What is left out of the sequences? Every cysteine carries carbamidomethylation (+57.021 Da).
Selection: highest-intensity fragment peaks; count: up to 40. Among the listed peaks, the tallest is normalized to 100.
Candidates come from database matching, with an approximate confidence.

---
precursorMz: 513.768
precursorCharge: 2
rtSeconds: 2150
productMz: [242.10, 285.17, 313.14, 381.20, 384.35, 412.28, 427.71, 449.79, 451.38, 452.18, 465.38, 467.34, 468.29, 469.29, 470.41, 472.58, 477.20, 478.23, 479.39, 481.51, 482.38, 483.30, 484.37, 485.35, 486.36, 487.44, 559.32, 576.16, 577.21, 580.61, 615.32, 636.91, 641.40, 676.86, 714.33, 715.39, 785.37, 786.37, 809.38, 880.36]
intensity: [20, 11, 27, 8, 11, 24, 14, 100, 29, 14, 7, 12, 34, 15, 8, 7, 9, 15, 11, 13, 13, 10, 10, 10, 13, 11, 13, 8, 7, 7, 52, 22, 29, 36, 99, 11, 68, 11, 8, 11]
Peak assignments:
b3: 242.10
a4: 285.17
b4: 313.14
y3: 381.20
b5: 412.28
y8++: 449.79
y4: 468.29
y9++: 485.35
b6: 559.32
y5: 615.32
y6: 714.33
y6 iso1: 715.39
y7: 785.37
y7 iso1: 786.37
b8: 809.38
b9: 880.36
Proposed peptide: GALAVM(ox)SYAK - 99%
Chemical formula: C45H75N11O14S
Matched intensity: 61%
Cleavages seen: 9 of 9
Observed mass: 1025.521 Da

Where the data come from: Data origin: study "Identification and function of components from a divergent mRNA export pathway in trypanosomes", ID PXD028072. The sample originates from Trypanosoma cruzi Dm28c. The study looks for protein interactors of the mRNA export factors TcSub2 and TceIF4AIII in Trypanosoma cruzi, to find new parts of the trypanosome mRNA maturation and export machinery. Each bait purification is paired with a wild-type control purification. Proteins were digested with trypsin. These spectra were measured on LTQ Orbitrap XL ETD. Fragment masses are of low resolution, good to about 0.5 m/z.